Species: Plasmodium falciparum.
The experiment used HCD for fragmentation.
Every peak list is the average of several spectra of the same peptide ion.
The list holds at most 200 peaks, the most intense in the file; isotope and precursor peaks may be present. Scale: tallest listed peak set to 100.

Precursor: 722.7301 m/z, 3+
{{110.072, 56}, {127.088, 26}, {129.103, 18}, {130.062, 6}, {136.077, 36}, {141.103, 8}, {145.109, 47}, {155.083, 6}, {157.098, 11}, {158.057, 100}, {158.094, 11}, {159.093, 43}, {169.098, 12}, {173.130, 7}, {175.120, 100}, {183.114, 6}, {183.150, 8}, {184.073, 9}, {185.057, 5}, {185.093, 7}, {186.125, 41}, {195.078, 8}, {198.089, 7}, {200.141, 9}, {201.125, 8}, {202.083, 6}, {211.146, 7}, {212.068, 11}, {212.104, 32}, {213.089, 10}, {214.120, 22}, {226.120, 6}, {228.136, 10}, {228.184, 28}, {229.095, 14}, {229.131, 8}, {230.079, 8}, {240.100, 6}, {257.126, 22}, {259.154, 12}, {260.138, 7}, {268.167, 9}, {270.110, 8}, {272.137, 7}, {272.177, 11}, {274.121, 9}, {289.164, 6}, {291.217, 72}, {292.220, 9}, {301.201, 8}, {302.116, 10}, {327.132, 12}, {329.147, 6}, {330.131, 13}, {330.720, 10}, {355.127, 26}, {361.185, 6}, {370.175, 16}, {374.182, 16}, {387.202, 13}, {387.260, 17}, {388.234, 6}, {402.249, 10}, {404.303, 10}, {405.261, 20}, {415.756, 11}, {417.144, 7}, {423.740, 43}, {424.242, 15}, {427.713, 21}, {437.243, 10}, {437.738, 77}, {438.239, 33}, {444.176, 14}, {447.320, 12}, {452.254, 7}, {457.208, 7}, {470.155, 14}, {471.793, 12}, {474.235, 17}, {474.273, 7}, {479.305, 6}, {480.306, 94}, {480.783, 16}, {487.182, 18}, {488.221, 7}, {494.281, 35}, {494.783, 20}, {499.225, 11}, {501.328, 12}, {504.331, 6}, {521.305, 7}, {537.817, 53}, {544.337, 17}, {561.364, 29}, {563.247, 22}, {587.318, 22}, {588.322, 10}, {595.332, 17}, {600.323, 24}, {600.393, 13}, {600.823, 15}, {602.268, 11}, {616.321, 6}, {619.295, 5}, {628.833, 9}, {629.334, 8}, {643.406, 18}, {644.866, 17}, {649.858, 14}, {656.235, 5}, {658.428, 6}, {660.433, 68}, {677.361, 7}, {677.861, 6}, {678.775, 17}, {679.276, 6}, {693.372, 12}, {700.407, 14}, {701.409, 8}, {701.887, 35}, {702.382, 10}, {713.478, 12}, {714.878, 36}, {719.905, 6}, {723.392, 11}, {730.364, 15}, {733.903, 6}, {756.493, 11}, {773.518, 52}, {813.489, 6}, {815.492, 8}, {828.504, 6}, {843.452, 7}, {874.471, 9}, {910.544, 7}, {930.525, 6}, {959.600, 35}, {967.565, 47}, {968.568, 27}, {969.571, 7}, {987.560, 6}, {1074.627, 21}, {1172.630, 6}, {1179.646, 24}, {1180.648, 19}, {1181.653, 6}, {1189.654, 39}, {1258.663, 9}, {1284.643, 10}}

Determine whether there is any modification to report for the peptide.
Yes. On the peptide: an iTRAQ 4-plex tag on the N-terminus and an iTRAQ 4-plex tag on K5.

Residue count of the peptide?
17 residues in total.

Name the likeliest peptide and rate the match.
[iTRAQ4plex]-NDNNK[iTRAQ4plex]LPDGPLILSPDR
ID confidence: very high, 99%

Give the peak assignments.
  145.109 whole tag
  158.094 y1-NH3
  175.120 y1
  259.154 b1
  268.167 int GPL
  270.110 int PDG
  272.137 y2-H2O
  370.175 y3-NH3
  374.182 b2
  387.202 y3
  437.738 b5++
  438.239 b5++ isotope
  457.208 y4-NH3
  474.235 y4
  488.221 b3
  494.281 b6++
  494.783 b6++ isotope
  587.318 y5
  588.322 y5 isotope
  600.323 b8++
  600.823 b8++ isotope
  602.268 b4
  616.321 int DNNK[iTRAQ4plex]
  628.833 b9++
  629.334 b9++ isotope
  677.361 b10++
  677.861 b10++ isotope
  700.407 y6
  701.409 y6 isotope
  733.903 b11++
  813.489 y7
  874.471 b5
  910.544 y8
  930.525 b15-NH3++
  967.565 y9
  968.568 y9 isotope
  969.571 y9 2nd isotope
  987.560 b6
  1179.646 y11
  1180.648 y11 isotope
  1181.653 y11 2nd isotope

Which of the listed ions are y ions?
y1, y3, y4, y5, y6, y7, y8, y9 and y11.

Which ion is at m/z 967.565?
The peak at m/z 967.565 is the ion y9, which here means the last 9 residues (GPLILSPDR), charge 1+.

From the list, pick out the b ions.
b1, b2, b3, b4, b5, b6, b8, b9, b10 and b11.